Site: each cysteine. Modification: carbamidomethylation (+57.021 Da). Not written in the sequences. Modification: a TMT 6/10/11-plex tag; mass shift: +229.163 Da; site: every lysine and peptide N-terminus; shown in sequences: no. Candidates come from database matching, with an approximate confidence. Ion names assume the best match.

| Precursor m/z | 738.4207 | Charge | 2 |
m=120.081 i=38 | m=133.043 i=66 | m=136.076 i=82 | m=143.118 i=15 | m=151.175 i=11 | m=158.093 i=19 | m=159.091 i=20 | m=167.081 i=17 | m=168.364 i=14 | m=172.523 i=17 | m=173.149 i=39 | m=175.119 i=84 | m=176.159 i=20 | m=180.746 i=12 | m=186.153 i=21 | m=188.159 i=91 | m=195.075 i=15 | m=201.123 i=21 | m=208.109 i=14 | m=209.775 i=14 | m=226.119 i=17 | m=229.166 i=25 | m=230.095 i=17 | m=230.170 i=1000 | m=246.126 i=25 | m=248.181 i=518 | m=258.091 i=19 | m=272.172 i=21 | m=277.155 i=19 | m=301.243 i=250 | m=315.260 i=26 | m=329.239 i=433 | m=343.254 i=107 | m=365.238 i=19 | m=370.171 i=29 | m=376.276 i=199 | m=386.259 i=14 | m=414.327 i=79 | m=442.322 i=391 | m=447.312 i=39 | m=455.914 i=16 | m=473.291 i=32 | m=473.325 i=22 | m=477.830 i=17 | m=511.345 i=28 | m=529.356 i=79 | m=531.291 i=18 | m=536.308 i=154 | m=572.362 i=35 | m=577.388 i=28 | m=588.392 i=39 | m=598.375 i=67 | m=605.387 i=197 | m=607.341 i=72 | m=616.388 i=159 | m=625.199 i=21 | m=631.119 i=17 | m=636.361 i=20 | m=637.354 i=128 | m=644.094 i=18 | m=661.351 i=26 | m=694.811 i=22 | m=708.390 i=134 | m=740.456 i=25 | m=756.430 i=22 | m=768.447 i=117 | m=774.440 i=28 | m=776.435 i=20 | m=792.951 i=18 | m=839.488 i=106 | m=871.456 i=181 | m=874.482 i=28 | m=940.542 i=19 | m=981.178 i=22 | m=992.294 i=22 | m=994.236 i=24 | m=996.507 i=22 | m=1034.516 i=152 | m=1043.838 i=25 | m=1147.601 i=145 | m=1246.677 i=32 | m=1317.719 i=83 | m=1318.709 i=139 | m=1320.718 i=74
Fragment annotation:
y1 376.28
y2 536.31
y3 637.35
y4 708.39
y5 871.46
y6 1034.52
y7 1147.60
b1 329.24
b2 442.32
b3 605.39
b4 768.45
b5 839.49
b6 940.54
a1 301.24
a2 414.33
a3 577.39
a4 740.46
int(LY) 277.16
immonium C(cam) 133.04
immonium Y 136.08
intact tag 230.17
What it could be:
1) VLYYATCK, high
Modifications: only the fixed ones
Theoretical neutral mass: 1474.8260 Da
Precursor error: +0.6 ppm
Intensity explained: 60%
Backbone bonds with an ion: 7 of 7
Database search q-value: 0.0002
Protein's organism: Homo sapiens
Precursor neutral mass: 1474.827 Da
Stretches of unproven order: none

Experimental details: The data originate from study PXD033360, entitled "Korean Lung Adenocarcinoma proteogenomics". Sample source (organism): Homo sapiens. Experimental condition: material: lung tissue; clinical group: never-smoker lung adenocarcinoma without EGFR or ALK alteration; extract: tryptic peptides, high-pH reversed-phase fraction, global proteome; fraction: 3. The proteins underwent trypsin digestion. The instrument in this experiment was Q Exactive; ions were fragmented by HCD.